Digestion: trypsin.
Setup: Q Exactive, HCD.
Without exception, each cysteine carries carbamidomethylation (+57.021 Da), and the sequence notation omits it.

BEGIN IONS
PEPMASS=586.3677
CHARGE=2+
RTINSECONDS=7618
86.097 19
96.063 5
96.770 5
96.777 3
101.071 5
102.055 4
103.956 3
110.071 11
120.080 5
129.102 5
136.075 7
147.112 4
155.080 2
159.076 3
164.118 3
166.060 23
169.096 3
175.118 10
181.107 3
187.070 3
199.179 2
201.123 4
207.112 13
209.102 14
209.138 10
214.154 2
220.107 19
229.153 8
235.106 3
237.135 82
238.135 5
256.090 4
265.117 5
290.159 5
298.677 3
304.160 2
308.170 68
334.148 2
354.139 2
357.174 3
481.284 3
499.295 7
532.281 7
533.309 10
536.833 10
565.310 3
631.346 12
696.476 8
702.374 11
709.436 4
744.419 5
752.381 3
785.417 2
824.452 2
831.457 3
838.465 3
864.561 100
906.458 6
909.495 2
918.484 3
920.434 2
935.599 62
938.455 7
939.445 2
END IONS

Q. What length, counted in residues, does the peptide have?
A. A total of 11 residues.

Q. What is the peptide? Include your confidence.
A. VHAPAPVLLVR [probable, 95%]

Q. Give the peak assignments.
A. 86.097 [imm L/I]; 110.071 [imm H]; 169.096 [int. AP]; 175.118 [y1]; 181.107 [int. HA-CO]; 209.102 [int. HA]; 209.138 [a2]; 237.135 [b2]; 290.159 [b3-H2O]; 308.170 [b3]; 536.833 [y10 2+]; 696.476 [y6]; 864.561 [y8]; 935.599 [y9]

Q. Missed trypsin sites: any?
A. None were missed.